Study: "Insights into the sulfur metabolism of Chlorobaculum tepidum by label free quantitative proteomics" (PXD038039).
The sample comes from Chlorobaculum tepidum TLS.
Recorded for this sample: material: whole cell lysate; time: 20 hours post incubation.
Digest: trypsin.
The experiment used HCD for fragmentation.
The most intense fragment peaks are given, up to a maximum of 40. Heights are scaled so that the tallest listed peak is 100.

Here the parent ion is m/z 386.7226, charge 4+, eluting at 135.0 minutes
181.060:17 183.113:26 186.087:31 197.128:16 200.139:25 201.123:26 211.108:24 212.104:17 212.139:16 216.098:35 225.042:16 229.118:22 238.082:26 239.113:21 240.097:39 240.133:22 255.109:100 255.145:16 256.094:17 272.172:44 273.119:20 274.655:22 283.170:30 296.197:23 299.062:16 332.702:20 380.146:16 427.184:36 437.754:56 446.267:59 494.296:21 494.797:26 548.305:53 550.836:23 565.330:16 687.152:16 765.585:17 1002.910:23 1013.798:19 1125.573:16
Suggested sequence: SQLDLLN(-nh3)IVHRPR, leaning
Observed mass: 1542.861 Da
Peaks accounted for:
181.060 17 ?
183.113 26 ?
186.087 31 ?
197.128 16 ?
200.139 25 ?
201.123 26 ?
211.108 24 ?
212.104 17 ?
212.139 16 ?
216.098 35 b2
225.042 16 ?
229.118 22 ?
238.082 26 ?
239.113 21 ?
240.097 39 ?
240.133 22 ?
255.109 100 ?
255.145 16 y2-NH3
256.094 17 ?
272.172 44 y2
273.119 20 ?
274.655 22 y4-NH3 2+
283.170 30 y4 2+
296.197 23 ?
299.062 16 ?
332.702 20 y5 2+
380.146 16 ?
427.184 36 b4-NH3
437.754 56 y7 2+
446.267 59 ?
494.296 21 y8 2+
494.797 26 ?
548.305 53 y4-NH3
550.836 23 y9 2+
565.330 16 y4
687.152 16 ?
765.585 17 ?
1002.910 23 ?
1013.798 19 ?
1125.573 16 ?